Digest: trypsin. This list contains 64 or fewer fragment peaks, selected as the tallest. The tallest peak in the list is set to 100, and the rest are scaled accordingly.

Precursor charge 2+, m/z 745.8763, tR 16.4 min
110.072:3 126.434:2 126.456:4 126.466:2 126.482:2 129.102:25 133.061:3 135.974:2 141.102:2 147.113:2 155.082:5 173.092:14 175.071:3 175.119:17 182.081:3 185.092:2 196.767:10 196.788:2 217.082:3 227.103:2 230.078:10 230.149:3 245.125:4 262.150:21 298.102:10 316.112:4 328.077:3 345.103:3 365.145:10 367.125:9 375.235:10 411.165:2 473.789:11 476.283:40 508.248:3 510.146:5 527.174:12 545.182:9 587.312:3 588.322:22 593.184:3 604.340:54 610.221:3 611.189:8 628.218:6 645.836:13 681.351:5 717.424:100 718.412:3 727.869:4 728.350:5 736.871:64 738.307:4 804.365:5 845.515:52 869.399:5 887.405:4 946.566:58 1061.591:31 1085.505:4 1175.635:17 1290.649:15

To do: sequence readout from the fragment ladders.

The precursor at m/z 745.8763, charge 2+, has a neutral mass of 1489.738 Da.

y ladder from the C-terminus, baseline water + proton = 19.018:
y1 175.119: +156.101 = R
y2 262.150: +87.031 = S
y3 375.235: +113.085 = L/I
y4 476.283: +101.048 = T
y5 604.340: +128.057 = Q
y6 717.424: +113.084 = L/I
y7 845.515: +128.091 = K
y8 946.566: +101.051 = T
y9 1061.591: +115.025 = D
y10 1175.635: +114.044 = N
y11 1290.649: +115.014 = D
The gap from the last y ion to the whole peptide (MH+) is 200.10, which corresponds to perhaps A + E, or L/I + S, or T + V (order unknown)

From a start of one proton (1.007), the b ions read from the N-terminal end:
b ion 316.112: +315.105 = perhaps E + W (order unknown)
b ion 545.182: +229.070 = perhaps D + N (order unknown)
b ion 887.405: +342.223 = a gap of unknown composition

What the steps support is [200.10 Da]DNDTKLQTLSR; they leave the rest open. L stands for leucine or isoleucine, which have the same mass.

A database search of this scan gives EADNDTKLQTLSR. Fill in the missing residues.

200.10 = EA (calculated 200.080)
The whole peptide comes to 1489.737 Da, against 1489.738 measured.

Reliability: secure, 99%
Marked peaks:
173.092 → a2
175.119 → y1
217.082 → internal DT
230.078 → internal DN
230.149 → internal TK
245.125 → y2-NH3
262.150 → y2
298.102 → b3-H2O
316.112 → b3
345.103 → internal DND
375.235 → y3
473.789 → y8^2
476.283 → y4
527.174 → b5-H2O
545.182 → b5
587.312 → y5-NH3
588.322 → y10^2
604.340 → y5
628.218 → b6-H2O
645.836 → y11^2
681.351 → y12^2
717.424 → y6
736.871 → parent-H2O^2
845.515 → y7
869.399 → b8-H2O
887.405 → b8
946.566 → y8
1061.591 → y9
1175.635 → y10
1290.649 → y11